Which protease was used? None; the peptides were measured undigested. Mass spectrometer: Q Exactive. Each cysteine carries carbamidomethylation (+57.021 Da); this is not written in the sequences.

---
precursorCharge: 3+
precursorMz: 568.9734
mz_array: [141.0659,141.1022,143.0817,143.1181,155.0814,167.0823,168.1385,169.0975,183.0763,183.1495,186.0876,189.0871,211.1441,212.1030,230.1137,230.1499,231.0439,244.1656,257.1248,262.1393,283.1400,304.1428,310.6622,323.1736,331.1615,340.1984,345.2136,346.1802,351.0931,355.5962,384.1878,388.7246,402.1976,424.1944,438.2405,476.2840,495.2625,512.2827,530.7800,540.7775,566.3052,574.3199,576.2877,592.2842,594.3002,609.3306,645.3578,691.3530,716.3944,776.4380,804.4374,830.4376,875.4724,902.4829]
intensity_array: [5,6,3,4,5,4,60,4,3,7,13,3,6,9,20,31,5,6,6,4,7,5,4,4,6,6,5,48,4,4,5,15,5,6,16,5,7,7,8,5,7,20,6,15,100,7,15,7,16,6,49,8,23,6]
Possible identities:
#1 AVSHAGAPIANAATQTKP 99%
Monoisotopic mass: 1703.8955 Da
Precursor error: +1.7 ppm
Cleavages seen: 9 of 17
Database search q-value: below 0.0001
Precursor neutral mass: 1703.898 Da
Residues the ladder does not order: A1-A7, T14-Q15, K17-P18
Ions assigned: 244.1656 -> y2; 345.2136 -> y3; 574.3199 -> y5; 645.3578 -> y6; 716.3944 -> y7; 830.4376 -> y8; 594.3002 -> b7; 691.3530 -> b8; 346.1802 -> b8(2+); 804.4374 -> b9; 875.4724 -> b10; 438.2405 -> b10(2+); 495.2625 -> b11(2+); 530.7800 -> b12(2+); 566.3052 -> b13(2+); 576.2877 -> b7-H2O; 143.1181 -> a2; 230.1499 -> a3; 776.4380 -> a9; 141.1022 -> AP-CO internal; 143.0817 -> AA internal; 169.0975 -> AP internal; 183.1495 -> PI-CO internal; 186.0876 -> AN internal; 211.1441 -> PI internal; 212.1030 -> TQ-H2O internal; 230.1137 -> TQ internal; 257.1248 -> ANA internal; 331.1615 -> TQT internal; 402.1976 -> ATQT internal